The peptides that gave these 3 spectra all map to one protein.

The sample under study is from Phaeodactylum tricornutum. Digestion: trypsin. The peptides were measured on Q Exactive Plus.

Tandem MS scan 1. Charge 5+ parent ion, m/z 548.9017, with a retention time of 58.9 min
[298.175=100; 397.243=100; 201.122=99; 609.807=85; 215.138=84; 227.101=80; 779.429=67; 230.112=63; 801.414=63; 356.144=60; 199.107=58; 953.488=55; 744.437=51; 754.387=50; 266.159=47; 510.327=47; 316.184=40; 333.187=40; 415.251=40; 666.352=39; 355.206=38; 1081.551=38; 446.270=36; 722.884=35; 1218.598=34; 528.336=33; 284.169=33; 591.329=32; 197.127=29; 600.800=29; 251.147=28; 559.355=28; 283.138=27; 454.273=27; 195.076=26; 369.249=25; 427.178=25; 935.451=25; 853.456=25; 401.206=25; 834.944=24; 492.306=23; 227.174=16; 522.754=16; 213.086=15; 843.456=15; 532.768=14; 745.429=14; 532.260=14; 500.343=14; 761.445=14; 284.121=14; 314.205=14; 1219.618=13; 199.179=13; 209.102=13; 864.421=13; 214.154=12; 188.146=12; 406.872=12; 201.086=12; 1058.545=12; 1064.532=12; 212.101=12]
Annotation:
284.169: y2 +HK
355.206: y3 +A
454.273: y4 +V
591.329: y5 +H
754.387: y6 +Y
953.488: y8 +AQ
1081.551: y9 +Q
1218.598: y10 +H
609.807: y10++
406.872: y10+++
666.352: y11++ +I
722.884: y12++ +L
779.429: y13++ +L
843.456: y14++ +Q
1058.545: y18++
215.138: b2 +TL
316.184: b3 +T
415.251: b4 +V
528.336: b5 +L
266.159: y2-H2O
1064.532: y9-NH3
532.768: y9-NH3++
834.944: y14-NH3++
197.127: b2-H2O
298.175: b3-H2O
397.243: b4-H2O
510.327: b5-H2O
500.343: a5
199.107: internal PE-CO
199.179: internal LL-CO
201.086: internal EA
201.122: internal TV
209.102: internal AH
212.101: internal TQ-H2O
227.101: internal PE
227.174: internal LL
230.112: internal TQ
251.147: internal IH
314.205: internal LTV
356.144: internal PEE
427.178: internal PEEA
Interpretation: TLTVLPEEATQLLIHQAQYHVAHK
Estimated probability: 99%

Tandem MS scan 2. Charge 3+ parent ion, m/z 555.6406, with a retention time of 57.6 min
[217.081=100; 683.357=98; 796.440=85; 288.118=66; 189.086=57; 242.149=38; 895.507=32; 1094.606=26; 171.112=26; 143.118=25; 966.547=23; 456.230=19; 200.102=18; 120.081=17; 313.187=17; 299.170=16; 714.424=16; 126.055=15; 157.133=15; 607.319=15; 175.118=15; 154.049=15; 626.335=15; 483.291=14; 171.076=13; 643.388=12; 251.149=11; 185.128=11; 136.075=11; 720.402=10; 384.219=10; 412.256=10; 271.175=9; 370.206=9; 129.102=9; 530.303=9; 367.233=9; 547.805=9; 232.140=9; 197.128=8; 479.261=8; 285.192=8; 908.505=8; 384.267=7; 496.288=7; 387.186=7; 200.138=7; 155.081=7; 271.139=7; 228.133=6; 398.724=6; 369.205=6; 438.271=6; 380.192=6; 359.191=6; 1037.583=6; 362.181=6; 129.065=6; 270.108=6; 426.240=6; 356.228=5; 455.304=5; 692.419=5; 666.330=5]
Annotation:
175.118: y1 +R
232.140: y2 +G
456.230: y4 +SH
626.335: y6 +AV
683.357: y7 +G
796.440: y8 +L
398.724: y8++
895.507: y9 +V
966.547: y10 +A
1037.583: y11 +A
1094.606: y12 +G
547.805: y12++
217.081: b2 +SE
288.118: b3 +A
387.186: b4 +V
666.330: y7-NH3
270.108: b3-H2O
189.086: a2
359.191: a4
129.065: internal GA
143.118: internal AV-CO
157.133: internal AL-CO
171.112: internal AV
185.128: internal AL
200.102: internal GAA
228.133: internal GAV
242.149: internal AVA
299.170: internal GAAV
313.187: internal ALGA
Interpretation: SEAVALGAAVLGAVSHGR
Estimated probability: 99%

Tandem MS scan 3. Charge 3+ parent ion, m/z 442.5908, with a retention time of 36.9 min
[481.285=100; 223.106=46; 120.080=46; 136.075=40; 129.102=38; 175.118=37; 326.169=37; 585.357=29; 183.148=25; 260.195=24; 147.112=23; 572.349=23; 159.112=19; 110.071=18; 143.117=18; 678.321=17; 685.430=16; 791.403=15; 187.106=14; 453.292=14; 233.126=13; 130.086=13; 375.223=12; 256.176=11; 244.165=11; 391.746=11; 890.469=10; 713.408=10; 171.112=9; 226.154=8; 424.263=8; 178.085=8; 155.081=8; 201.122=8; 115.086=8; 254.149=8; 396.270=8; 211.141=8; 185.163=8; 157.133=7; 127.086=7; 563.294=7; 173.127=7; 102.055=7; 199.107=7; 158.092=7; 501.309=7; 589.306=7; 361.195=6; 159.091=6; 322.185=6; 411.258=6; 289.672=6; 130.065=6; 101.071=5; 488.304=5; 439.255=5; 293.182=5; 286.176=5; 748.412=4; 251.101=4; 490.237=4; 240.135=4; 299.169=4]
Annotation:
147.112: y1 +K
260.195: y2 +L
375.223: y3 +D
488.304: y4 +I
585.357: y5 +P
293.182: y5++
748.412: y6 +Y
256.176: b2 +RV
424.263: b4 +PA
481.285: b5 +G
289.672: b6++ +P
129.102: y1-H2O
130.086: y1-NH3
120.080: b2-NH3++
396.270: a4
453.292: a5
326.169: internal PID
439.255: internal PIDL
136.075: Imm-Y
Interpretation: RVPAGPYPIDLK
Estimated probability: 99%

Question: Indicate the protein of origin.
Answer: Uncharacterized protein (PHATRDRAFT_49509, B7GAU8).

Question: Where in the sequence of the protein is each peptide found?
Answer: TLTVLPEEATQLLIHQAQYHVAHK (224-247), SEAVALGAAVLGAVSHGR (464-481), RVPAGPYPIDLK (534-545).

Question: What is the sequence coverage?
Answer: 7% coverage, from 54 of 786 residues.